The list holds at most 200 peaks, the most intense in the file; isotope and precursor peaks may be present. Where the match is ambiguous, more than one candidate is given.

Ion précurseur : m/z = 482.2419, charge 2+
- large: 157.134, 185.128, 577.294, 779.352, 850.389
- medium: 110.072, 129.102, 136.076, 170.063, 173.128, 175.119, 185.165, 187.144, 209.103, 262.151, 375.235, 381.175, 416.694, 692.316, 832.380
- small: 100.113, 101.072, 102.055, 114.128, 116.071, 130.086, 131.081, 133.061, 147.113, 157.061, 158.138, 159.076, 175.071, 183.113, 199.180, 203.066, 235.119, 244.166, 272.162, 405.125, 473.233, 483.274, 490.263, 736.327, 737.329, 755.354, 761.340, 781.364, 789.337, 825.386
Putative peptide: LASDSDLSR, probability 0.99
Formula: C38H66N12O17
Precursor error: +2.4 ppm
Share of listed intensity explained: 76%
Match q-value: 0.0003
From protein: Potassium voltage-gated channel subfamily A member 1 (Kcna1, P16388)
Location: 435-443
Taxon: Mus musculus
Precursor neutral mass: 962.469 Da
Residues the ladder does not order: none
Ion assignments: 131.08 = internal AS-CO, 157.13 = a2, 158.14 = a2 isotope, 159.08 = internal AS, 175.07 = internal SD-CO, 175.12 = y1, 185.13 = b2, 203.07 = internal SD, 244.17 = a3, 262.15 = y2, 272.16 = b3, 375.24 = y3, 381.18 = y7-H2O++, 405.13 = internal SDSD, 416.69 = y8-H2O++, 473.23 = p-H2O++, 490.26 = y4, 577.29 = y5, 692.32 = y6, 761.34 = y7-H2O, 779.35 = y7, 832.38 = y8-H2O, 850.39 = y8

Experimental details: The sample derives from Mus musculus. Protein cleavage by trypsin. Spectra from Q Exactive.